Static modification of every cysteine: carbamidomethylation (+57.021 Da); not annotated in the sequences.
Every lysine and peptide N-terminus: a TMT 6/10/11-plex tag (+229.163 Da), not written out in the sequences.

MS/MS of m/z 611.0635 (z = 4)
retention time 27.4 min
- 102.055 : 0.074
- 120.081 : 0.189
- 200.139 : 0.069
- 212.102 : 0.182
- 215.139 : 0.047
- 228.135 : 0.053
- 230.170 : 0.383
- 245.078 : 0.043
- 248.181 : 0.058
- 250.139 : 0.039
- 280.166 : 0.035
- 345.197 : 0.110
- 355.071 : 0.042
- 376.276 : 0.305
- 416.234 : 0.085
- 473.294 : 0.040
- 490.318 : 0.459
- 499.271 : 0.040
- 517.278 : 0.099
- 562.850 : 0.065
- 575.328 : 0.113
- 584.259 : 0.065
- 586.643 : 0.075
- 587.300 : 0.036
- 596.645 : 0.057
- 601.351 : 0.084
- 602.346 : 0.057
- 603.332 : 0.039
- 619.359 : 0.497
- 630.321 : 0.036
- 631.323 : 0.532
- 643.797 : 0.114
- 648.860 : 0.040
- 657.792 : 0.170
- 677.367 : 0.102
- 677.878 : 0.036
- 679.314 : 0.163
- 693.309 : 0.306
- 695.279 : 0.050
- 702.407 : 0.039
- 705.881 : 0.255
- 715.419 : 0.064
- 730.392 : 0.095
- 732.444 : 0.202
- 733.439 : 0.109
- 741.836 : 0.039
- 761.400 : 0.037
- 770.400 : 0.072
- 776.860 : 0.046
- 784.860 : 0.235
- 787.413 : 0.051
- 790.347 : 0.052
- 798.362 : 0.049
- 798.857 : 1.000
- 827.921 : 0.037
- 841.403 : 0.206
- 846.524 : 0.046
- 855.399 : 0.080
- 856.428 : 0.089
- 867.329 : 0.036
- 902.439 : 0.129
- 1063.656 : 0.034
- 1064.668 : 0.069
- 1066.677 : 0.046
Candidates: none found
Neutral mass: 2440.225 Da

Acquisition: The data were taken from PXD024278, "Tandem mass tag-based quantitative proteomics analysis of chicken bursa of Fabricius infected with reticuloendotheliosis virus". Taxonomy: Gallus gallus. Sample details: strain: specific-pathogen-free chicken; material: bursa of Fabricius; fraction: 5. Digested with trypsin. Which instrument and fragmentation? Q Exactive Plus and HCD.